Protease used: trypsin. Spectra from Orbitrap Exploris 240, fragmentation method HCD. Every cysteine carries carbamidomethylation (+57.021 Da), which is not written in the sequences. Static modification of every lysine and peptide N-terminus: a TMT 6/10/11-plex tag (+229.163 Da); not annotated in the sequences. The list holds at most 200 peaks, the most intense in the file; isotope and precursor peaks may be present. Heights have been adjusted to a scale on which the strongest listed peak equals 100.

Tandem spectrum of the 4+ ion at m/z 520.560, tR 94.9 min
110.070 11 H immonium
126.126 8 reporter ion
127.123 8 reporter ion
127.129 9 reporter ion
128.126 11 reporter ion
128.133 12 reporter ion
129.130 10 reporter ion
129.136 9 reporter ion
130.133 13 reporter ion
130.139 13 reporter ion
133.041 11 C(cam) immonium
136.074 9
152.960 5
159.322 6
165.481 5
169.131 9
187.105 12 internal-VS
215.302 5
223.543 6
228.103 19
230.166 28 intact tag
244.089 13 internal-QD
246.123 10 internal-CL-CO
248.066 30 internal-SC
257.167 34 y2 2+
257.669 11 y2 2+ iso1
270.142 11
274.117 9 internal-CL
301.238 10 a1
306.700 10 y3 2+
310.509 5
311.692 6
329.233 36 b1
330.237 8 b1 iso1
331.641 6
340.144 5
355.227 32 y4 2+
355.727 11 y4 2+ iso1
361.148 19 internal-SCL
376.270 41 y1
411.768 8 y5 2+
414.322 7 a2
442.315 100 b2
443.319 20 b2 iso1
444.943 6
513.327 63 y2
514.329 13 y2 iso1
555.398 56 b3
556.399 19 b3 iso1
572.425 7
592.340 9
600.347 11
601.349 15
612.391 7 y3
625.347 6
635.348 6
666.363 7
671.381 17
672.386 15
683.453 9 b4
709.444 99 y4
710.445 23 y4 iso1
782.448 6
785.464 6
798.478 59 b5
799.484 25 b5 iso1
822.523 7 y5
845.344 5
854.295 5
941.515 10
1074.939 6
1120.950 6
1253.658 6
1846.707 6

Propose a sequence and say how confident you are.
VIIQDVSCLLPVHK [0.99]

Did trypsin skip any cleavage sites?
It has none.

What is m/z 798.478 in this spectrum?
The annotation at m/z 798.478 is b5, which stands for the first 5 residues (VIIQD), charge 1+.